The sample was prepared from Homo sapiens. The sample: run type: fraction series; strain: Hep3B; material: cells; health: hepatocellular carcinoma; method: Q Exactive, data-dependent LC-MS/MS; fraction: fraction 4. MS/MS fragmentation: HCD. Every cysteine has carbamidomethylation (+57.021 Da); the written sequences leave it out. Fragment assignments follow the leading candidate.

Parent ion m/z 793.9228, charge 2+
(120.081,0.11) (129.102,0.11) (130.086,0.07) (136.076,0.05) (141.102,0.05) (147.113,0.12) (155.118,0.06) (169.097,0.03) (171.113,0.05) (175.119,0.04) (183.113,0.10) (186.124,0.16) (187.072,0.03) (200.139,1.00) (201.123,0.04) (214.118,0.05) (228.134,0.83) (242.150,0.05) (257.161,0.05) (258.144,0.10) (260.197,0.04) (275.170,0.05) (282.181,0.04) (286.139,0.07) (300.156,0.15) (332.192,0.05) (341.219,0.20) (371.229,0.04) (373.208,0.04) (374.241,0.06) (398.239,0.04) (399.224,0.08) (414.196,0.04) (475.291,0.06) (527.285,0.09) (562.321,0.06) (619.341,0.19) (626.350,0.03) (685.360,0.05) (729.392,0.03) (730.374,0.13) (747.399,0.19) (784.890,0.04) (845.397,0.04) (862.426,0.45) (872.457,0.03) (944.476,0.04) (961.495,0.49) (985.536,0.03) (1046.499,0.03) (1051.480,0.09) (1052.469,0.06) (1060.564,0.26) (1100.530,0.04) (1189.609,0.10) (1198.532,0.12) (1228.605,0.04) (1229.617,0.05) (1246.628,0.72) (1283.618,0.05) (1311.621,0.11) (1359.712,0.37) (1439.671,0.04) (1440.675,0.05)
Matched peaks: 147.113 (y1 +K), 260.197 (y2 +L), 374.241 (y3 +N), 475.291 (y4 +T), 562.321 (y5 +S), 619.341 (y6 +G), 747.399 (y7 +Q), 862.426 (y8 +D), 961.495 (y9 +V), 1060.564 (y10 +V), 1189.609 (y11 +E), 1246.628 (y12 +G), 1359.712 (y13 +I), 228.134 (b2 +NI), 341.219 (b3 +I), 398.239 (b4 +G), 527.285 (b5 +E), 626.350 (b6 +V), 129.102 (y1-H2O), 130.086 (y1-NH3), 729.392 (y7-H2O), 730.374 (y7-NH3), 845.397 (y8-NH3), 944.476 (y9-NH3), 200.139 (a2), 171.113 (int IG), 187.072 (int GE), 286.139 (int GEV), 300.156 (int IGE), 399.224 (int IGEV)
Call: NIIGEVVDQGSTNLK
Match confidence: firm
Competing matches: none found
Elemental formula: C67H115N19O25; Mass error: -0.1 ppm; Matched intensity: 75%; Protein match: Gamma-adducin (ADD3, Q9UEY8); Order not shown by the fragments: N1-I2